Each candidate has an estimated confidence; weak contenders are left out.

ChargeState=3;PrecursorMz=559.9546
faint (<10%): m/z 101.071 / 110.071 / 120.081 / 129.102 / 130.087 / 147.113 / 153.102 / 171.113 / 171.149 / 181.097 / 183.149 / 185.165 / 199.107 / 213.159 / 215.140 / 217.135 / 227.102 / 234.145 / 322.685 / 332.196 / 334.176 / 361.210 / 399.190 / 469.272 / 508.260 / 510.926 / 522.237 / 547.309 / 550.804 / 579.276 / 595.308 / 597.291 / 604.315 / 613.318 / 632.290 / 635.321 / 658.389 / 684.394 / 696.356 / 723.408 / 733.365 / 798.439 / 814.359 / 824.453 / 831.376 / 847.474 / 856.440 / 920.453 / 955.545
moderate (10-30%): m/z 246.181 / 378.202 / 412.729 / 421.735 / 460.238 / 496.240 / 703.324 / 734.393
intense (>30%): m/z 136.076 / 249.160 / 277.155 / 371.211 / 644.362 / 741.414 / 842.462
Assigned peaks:
m/z 101.071: immonium Q
m/z 120.081: immonium F
m/z 129.102: y1-H2O+
m/z 130.087: y1-NH3+
m/z 147.113: y1+
m/z 185.165: a2+
m/z 213.159: b2+
m/z 234.145: y2+
m/z 460.238: y4+
m/z 632.290: y6+
m/z 703.324: y7+
m/z 733.365: y13++
m/z 734.393: b6+
m/z 814.359: y8-NH3+
m/z 831.376: y8+
m/z 847.474: b7+
Top candidate: VIKDFMIQAGDPESK, probability 90%
Bond coverage: 8 of 14 | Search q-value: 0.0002 | Order taken from the database: V1-I2, K3-M6, G10-D11, P12-E13
Probably mixed in: YLTPPSVDVK (2+, m/z 559.81): y2+ 246.181, b2+ 277.155, y3+ 361.210, b3+ 378.202, y5+ 547.309, y6+ 644.362, y7+ 741.414, y8+ 842.462, y9+ 955.545

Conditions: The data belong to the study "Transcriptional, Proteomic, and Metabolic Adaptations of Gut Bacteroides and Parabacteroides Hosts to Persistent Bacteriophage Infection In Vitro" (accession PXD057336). Digested with trypsin. Fragmentation was carried out by HCD, with Orbitrap Exploris 480 as the instrument.